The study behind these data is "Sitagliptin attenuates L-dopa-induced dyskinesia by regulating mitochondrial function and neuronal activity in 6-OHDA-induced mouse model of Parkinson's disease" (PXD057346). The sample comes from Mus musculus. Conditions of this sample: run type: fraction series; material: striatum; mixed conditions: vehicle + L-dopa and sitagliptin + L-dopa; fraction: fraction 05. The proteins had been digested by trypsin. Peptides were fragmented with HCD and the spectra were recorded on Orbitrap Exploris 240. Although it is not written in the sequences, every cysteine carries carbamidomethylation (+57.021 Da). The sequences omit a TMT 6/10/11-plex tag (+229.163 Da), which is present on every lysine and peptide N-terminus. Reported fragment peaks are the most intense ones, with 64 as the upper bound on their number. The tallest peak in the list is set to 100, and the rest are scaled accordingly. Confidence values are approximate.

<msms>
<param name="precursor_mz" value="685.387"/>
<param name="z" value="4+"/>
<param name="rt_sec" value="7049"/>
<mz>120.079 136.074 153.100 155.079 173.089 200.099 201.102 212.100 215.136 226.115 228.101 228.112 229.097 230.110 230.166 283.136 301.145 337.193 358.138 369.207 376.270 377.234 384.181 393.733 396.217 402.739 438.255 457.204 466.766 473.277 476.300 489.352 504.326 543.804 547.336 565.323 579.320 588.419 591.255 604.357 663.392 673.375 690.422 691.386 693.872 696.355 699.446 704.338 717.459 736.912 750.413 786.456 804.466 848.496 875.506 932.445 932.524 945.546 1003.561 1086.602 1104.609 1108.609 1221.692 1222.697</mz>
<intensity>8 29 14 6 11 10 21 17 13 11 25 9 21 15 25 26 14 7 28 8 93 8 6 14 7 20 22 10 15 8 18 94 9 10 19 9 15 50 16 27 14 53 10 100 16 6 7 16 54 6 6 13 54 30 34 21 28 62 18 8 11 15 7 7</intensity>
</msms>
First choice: FVAGSLAGATAQTIIYPMEVLK
Certainty: 99%
Modified residues: only the fixed ones
Chemical formula: C121[13C]8H210N26[15N]2O34S
Monoisotopic mass: 2737.5494 Da
Matched intensity: 78%
Protein match: Mitochondrial adenyl nucleotide antiporter SLC25A23 (Slc25a23, Q6GQS1)
Taxon: Mus musculus
Observed mass: 2737.519 Da
Order taken from the database: A11-I14
Fragment matches: {"120.079": "immonium F", "136.074": "immonium Y", "155.079": "internal AT-H2O", "173.089": "internal AT", "200.099": "internal AQ", "201.102": "internal PM-CO", "212.100": "internal QT-H2O", "215.136": "internal TI", "229.097": "internal PM", "230.110": "internal QT", "230.166": "cleaved tag", "283.136": "internal TAQ-H2O", "301.145": "internal TAQ", "358.138": "internal PME", "376.270": "y1", "377.234": "b1", "457.204": "internal PMEV", "473.277": "y6²⁺", "476.300": "b2", "489.352": "y2", "547.336": "b3", "588.419": "y3", "604.357": "b4", "663.392": "a5", "673.375": "b5-H2O", "691.386": "b5", "699.446": "y4-H2O", "717.459": "y4", "786.456": "b6-H2O", "804.466": "b6", "848.496": "y5", "875.506": "b7", "932.524": "b8", "945.546": "y6", "1003.561": "b9", "1086.602": "b10-H2O", "1104.609": "b10", "1108.609": "y7", "1221.692": "y8", "1222.697": "y8+i"}